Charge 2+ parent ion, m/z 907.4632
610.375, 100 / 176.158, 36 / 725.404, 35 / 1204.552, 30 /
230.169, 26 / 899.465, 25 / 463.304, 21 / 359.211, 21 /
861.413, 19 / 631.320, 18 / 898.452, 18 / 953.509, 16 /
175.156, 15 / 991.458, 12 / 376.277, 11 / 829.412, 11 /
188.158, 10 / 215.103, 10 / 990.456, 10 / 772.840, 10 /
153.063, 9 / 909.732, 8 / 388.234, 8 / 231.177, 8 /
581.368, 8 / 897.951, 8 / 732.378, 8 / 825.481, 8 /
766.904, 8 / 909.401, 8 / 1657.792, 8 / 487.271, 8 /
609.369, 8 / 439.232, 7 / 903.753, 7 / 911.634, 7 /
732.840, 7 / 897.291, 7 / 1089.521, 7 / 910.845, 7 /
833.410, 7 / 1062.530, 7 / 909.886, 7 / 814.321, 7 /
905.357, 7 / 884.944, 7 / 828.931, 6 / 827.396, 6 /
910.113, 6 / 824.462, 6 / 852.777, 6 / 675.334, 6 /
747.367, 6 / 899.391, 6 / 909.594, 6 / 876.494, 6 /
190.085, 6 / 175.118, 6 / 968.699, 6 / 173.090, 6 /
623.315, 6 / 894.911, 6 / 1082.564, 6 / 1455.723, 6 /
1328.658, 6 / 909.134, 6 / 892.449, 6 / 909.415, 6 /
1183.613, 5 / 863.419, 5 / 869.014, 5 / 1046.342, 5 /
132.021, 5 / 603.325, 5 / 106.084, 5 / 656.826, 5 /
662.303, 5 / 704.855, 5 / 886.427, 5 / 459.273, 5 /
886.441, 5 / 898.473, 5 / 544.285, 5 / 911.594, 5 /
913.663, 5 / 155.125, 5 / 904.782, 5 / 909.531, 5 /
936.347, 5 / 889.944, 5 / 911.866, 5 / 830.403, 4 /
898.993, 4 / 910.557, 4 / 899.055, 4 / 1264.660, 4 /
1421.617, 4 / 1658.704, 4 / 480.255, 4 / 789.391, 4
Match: [+229.1629]-EGAGSTEEVDFSK[+229.1629] - confident, 99%
Modifications: a TMT 6/10/11-plex tag on the N-terminus and a TMT 6/10/11-plex tag on K13
Formula: C72[13C]8H126N16[15N]2O29
Calculated mass: 1812.9147 Da
Error: -1.6 ppm
Bond coverage: 11 of 12
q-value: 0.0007
Protein match: Uncharacterized protein (HaLaN_31555, A0A6A0AIB3)
Matched peaks:
376.28,y1
463.30,y2
610.38,y3
725.40,y4
824.46,y5
953.51,y6
1082.56,y7
1183.61,y8
1455.72,y12
359.21,b1
487.27,b3
544.29,b4
631.32,b5
732.38,b6
861.41,b7
990.46,b8
1089.52,b9
1204.55,b10
388.23,a2
459.27,a3
603.33,a5
898.45,p-H2O++
230.17,whole tag

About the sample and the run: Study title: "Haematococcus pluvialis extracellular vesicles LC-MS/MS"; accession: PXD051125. Conditions of this sample: organism: Haematococcus pluvialis; material: extracellular vesicles from culture medium; treatment: high light (350 µmol/m2/s) and sodium acetate (45 mM) stress; extract: exosome protein extraction kit, tryptic peptides; method: TMT labelling, HPLC fractionation, LC-MS/MS. Enzyme used for proteolysis: trypsin.